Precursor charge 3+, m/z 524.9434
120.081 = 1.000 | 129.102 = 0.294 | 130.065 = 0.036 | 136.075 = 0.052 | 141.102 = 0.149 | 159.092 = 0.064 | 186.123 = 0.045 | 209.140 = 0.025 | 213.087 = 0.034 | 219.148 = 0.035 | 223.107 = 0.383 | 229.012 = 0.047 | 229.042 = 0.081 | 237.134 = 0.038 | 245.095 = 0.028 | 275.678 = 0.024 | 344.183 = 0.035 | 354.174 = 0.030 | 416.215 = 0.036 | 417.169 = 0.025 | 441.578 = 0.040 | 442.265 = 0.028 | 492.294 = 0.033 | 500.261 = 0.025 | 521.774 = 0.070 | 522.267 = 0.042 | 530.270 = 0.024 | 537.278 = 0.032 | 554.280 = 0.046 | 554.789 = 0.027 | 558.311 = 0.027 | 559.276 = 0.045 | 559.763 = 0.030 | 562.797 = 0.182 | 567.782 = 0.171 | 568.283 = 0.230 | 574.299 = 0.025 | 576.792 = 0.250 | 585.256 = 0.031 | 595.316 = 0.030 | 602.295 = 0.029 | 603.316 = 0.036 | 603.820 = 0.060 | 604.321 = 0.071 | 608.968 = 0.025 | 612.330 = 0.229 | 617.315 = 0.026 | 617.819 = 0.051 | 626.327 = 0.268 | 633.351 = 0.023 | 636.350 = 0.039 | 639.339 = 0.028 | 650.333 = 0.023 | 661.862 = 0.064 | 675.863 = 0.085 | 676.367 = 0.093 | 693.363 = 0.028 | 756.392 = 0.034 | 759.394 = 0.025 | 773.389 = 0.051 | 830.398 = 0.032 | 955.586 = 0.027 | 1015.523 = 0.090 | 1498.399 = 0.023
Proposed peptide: (+57.02)-KTEWLDGKHVVFG
Certainty: 0.45
Competing matches: KTE(+57.02)WLDGKHVVFG (0.20); K(+57.02)TEWLDGKHVVFG (0.20)
The peaks do not settle the modification site.
From protein: Peptidyl-prolyl cis-trans isomerase A (PPIA, P62937); Location: 118-130; Precursor neutral mass: 1571.808 Da
Ion assignments for the first candidate: Imm-F at 120.081, Imm-W at 159.092, b1 at 186.123, int. HV-CO at 209.140, y2 at 223.107, int. HV at 237.134, b3 at 416.215, y5 at 558.311, b9-H2O++ at 567.782, b9-NH3++ at 568.283, a4 at 574.299, b9++ at 576.792, b4 at 602.295, b10-H2O++ at 617.315, b10-NH3++ at 617.819, b10++ at 626.327, b11++ at 675.863, b11++ isotope at 676.367, b6 at 830.398, b8 at 1015.523

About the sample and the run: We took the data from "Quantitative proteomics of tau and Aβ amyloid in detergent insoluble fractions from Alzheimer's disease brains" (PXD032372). Sample origin: Homo sapiens. Recorded for this sample: material: frontal cortex; clinical group: Alzheimer's disease. Digestion enzyme: Lys-N. Fragmentation by HCD; spectra measured on Orbitrap Eclipse.